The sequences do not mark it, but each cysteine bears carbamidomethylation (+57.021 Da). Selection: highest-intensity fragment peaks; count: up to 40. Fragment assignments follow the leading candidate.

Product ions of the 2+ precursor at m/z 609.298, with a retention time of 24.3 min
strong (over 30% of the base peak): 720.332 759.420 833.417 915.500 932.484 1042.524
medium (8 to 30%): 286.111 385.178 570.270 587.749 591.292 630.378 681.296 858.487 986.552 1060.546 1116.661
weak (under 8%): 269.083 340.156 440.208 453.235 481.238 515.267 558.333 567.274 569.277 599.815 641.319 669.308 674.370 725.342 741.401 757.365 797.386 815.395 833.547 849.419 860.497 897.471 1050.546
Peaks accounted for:
591.292 → y5
720.332 → y6 +E
833.417 → y7 +L
932.484 → y8 +V
1060.546 → y9 +Q
286.111 → b2 +(+43.01)-NQ
385.178 → b3 +V
1042.524 → y9-18
269.083 → b2-17
481.238 → b4-17
Peptide: (+43.01)-NQVLESEVEK (confidence 80%)
Precursor neutral mass: 1216.581 Da

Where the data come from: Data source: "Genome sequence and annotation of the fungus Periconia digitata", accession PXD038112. Source organism: Periconia digitata. Recorded for this sample: strain: Y3 (CNCM I-4278); material: mycelium. Enzymatic digestion was performed using trypsin. The peptides were measured on timsTOF Pro.